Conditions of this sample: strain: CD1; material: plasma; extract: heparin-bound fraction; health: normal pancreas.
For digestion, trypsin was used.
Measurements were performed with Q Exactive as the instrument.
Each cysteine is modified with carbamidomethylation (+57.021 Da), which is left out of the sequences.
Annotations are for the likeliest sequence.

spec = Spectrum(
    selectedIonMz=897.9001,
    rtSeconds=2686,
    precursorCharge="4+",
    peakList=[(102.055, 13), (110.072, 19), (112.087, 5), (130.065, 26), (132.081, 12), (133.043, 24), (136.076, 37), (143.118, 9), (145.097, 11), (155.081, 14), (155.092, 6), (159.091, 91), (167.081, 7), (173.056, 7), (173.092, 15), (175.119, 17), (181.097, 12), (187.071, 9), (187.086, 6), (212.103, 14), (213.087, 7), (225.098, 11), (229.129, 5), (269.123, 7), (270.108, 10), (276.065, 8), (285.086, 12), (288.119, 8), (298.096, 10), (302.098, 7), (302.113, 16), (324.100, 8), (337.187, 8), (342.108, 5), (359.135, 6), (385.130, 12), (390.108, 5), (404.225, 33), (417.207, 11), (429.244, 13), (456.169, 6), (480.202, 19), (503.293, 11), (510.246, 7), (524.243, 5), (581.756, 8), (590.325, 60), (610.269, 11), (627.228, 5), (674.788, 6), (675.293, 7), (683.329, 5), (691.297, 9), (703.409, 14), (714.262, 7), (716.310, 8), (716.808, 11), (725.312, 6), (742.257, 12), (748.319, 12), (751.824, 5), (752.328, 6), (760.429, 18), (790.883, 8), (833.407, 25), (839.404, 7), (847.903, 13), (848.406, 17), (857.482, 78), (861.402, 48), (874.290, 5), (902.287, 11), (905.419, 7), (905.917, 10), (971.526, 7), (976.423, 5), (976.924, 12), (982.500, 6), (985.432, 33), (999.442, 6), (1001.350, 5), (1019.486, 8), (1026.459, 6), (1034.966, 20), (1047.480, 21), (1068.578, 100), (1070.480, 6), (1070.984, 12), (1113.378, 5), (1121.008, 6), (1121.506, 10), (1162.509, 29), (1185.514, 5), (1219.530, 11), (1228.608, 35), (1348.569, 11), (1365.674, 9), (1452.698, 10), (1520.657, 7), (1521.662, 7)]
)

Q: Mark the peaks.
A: 175.12 (y1 +R), 404.23 (y4 +GTA), 503.29 (y5 +V), 590.33 (y6 +S), 703.41 (y7 +I), 760.43 (y8 +G), 857.48 (y9 +P), 429.24 (y9^2), 971.53 (y10 +N), 1068.58 (y11 +P), 1228.61 (y12 +C), 1365.67 (y13 +H), 1452.70 (y14 +S), 790.88 (y16^2 +GA), 847.90 (y17^2 +N), 905.42 (y18^2 +D), 985.43 (y19^2 +C), 1034.97 (y20^2 +V), 1070.48 (y21^2 +A), 1121.01 (y22^2 +T), 324.10 (b2 +YC), 480.20 (b3 +R), 691.30 (b5 +PN), 748.32 (b6 +G), 861.40 (b7 +L), 1047.48 (b8 +W), 524.24 (b8^2), 1162.51 (b9 +D), 581.76 (b9^2), 1219.53 (b10 +G), 610.27 (b10^2), 1348.57 (b11 +E), 674.79 (b11^2), 725.31 (b12^2 +T), 1520.66 (b13 +A), 229.13 (y2-NH3), 976.42 (y19-H2O^2), 976.92 (y19-NH3^2), 1026.46 (y20-NH3^2), 716.31 (b12-H2O^2), 751.82 (b13-H2O^2), 833.41 (a7), 1019.49 (a8), 145.10 (int. TA-CO), 155.08 (int. PG), 173.06 (int. DG), 173.09 (int. TA), 187.07 (int. GE), 212.10 (int. PN), 225.10 (int. SH), 269.12 (int. PNG), 270.11 (int. GET-H2O), 276.07 (int. CD), 288.12 (int. GET), 298.10 (int. HC), 302.10 (int. DGE), 302.11 (int. WD), 359.14 (int. WDG), 385.13 (int. SHC), 390.11 (int. CDN), 102.06 (imm(E)), 110.07 (imm(H)), 112.09 (imm(R-NH3)), 133.04 (imm(C(cam))), 136.08 (imm(Y)), 159.09 (imm(W)), 675.29 (b11^2 13C), 716.81 (b12-H2O^2 13C), 752.33 (b13-H2O^2 13C), 848.41 (y17^2 13C), 905.92 (y18^2 13C), 1070.98 (y21^2 13C), 1121.51 (y22^2 13C), 1521.66 (b13 13C)

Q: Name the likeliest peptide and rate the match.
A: YCRPNGLWDGETAVCDNGASHCPNPGISVGTAR
Confidence: 99%

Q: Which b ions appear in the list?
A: b2, b3, b5, b6, b7, b8, b9, b10, b11, b12 and b13.

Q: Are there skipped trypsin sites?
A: There are none.

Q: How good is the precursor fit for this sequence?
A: The expected m/z is 897.9005, making the error -0.4 ppm.